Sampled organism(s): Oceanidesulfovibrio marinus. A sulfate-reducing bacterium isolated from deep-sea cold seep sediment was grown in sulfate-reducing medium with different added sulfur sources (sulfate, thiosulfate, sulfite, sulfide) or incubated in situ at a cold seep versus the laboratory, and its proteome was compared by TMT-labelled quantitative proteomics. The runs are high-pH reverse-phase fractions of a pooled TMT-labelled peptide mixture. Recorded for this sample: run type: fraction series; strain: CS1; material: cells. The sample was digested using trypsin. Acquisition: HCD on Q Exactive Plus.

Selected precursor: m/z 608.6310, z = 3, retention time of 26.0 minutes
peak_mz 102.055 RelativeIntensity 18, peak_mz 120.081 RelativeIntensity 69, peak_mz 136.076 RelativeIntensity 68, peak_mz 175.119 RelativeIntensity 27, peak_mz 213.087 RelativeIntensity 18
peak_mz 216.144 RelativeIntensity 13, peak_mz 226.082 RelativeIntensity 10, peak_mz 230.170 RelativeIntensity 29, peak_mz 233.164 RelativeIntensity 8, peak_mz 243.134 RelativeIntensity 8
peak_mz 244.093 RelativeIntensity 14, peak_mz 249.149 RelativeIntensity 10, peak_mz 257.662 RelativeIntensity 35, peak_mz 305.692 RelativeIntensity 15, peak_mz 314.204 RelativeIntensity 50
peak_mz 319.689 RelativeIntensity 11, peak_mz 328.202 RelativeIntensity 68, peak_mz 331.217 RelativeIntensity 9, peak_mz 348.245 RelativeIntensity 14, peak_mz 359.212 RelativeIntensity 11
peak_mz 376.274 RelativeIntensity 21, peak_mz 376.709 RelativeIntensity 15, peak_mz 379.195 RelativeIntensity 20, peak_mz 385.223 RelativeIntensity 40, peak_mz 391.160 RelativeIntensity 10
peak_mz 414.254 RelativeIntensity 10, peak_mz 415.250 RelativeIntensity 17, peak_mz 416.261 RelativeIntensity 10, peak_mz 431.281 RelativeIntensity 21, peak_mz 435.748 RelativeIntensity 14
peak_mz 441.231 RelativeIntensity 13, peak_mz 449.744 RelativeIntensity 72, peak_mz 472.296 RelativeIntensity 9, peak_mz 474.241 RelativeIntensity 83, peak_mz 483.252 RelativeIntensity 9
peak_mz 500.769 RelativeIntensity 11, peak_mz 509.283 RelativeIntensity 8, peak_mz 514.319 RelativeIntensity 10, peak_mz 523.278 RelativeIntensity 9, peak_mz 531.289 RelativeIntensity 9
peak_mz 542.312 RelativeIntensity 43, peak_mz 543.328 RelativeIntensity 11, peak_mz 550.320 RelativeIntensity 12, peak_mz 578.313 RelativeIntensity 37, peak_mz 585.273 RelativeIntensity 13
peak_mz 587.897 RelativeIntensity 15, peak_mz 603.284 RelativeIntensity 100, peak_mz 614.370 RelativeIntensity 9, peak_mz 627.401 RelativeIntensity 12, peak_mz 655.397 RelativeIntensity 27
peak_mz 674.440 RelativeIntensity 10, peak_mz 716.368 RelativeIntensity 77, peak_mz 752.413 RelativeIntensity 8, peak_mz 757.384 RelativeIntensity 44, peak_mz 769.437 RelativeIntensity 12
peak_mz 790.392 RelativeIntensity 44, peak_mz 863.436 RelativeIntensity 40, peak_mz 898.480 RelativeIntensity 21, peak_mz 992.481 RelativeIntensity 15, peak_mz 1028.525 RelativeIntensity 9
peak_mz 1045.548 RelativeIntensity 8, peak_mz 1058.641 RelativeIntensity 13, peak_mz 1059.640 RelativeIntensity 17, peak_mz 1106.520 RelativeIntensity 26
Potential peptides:
1) (tmt)-ANYPDYNPEDIQR [99%]
Molecular formula: C77[13C]4H119N20[15N]O27
Error: +1.3 ppm
Matched intensity: 22%
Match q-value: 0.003
Protein match: D-lactate dehydrogenase (cytochrome) (DQK91_07970, A0A6P1ZIW2)
Taxon: Oceanidesulfovibrio marinus
Measured neutral mass: 1822.871 Da
Specificity: one end was not made by the enzyme
Stretches of unproven order: A1-N2, P4-D5, Y6-N7, P8-E9, I11-Q12
Annotation: 102.055 E immonium | 136.076 Y immonium | 175.119 y_1 | 230.170 intact tag | 379.195 y_6++ | 415.250 b_2 | 416.261 y_3 | 531.289 y_4 | 550.320 a_3 | 578.313 b_3 | 757.384 y_6 | 790.392 b_5